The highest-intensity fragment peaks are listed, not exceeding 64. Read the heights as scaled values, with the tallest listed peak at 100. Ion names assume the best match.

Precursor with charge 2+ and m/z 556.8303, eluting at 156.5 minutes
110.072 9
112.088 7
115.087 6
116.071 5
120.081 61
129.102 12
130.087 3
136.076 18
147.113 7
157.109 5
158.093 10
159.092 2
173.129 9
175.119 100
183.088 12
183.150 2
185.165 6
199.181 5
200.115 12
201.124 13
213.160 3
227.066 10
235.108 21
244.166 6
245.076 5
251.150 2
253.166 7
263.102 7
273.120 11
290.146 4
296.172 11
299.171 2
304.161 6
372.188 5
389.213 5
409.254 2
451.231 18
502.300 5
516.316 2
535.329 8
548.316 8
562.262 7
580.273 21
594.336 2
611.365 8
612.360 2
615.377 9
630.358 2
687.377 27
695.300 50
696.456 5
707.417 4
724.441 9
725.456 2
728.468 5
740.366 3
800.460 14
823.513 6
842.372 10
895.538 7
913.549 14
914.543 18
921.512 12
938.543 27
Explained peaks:
112.088 → R-NH3 immonium
157.109 → y1-H2O
158.093 → y1-NH3
175.119 → y1
185.165 → internal IV-CO
200.115 → b1
213.160 → internal IV
273.120 → y2-NH3
290.146 → y2
296.172 → b2-NH3
299.171 → internal LGQ
372.188 → y3-NH3
389.213 → y3
409.254 → b3-NH3
502.300 → y4
548.316 → parent-NH3²⁺
594.336 → b5-NH3
611.365 → b5
630.358 → y5
687.377 → y6
696.456 → a6
707.417 → b6-NH3
724.441 → b6
800.460 → y7
823.513 → b7
895.538 → y8-H2O
913.549 → y8
921.512 → b8-NH3
938.543 → b8
Sequence: [+43.0058]-RLLGQIVDR
Posterior probability: 99%
Monoisotopic mass: 1111.6462 Da; Mass error: -0.1 ppm; Explained intensity: 47%

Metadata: Taxonomy: Homo sapiens. Recorded for this sample: strain: HEK293T; material: cells; method: Q Exactive, data-dependent MS/MS. Proteolytic enzyme: trypsin. Acquired with HCD fragmentation.